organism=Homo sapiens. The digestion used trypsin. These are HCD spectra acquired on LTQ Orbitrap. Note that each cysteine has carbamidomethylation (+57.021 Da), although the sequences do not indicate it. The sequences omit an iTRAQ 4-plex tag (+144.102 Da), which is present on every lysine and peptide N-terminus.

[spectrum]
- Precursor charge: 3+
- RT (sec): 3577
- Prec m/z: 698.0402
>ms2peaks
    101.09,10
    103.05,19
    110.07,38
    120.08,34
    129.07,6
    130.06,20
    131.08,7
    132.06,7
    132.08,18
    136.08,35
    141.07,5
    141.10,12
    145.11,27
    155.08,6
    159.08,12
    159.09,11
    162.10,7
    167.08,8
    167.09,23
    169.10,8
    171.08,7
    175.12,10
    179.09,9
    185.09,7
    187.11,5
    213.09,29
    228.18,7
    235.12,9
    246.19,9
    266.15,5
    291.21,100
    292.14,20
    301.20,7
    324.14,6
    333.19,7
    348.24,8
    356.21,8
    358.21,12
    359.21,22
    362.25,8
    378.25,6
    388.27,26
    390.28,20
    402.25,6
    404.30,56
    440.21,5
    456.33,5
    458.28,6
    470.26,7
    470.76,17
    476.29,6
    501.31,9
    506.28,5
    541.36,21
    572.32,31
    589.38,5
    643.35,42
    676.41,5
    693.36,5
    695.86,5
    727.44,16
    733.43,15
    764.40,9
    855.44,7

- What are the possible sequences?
  VDVNAPDVQAPDWHLK (99%)

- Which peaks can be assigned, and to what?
  291.21 is y1+, 404.30 is y2+, 643.35 is b5+, 110.07 is Imm-H, 572.32 is b4+, 145.11 is cleaved tag, 359.21 is b2+, 541.36 is y3+, 727.44 is y4+, 159.09 is Imm-W, 855.44 is b7+, 470.26 is y6++, 458.28 is b3+, 440.21 is internal-PDVQ

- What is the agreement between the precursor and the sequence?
  The calculated m/z equals 698.0404; accordingly, the error equals -0.2 ppm.

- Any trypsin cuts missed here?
  No missed cleavages.

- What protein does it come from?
  Neuroblast differentiation-associated protein AHNAK (AHNAK, Q09666), residues 2494 to 2509.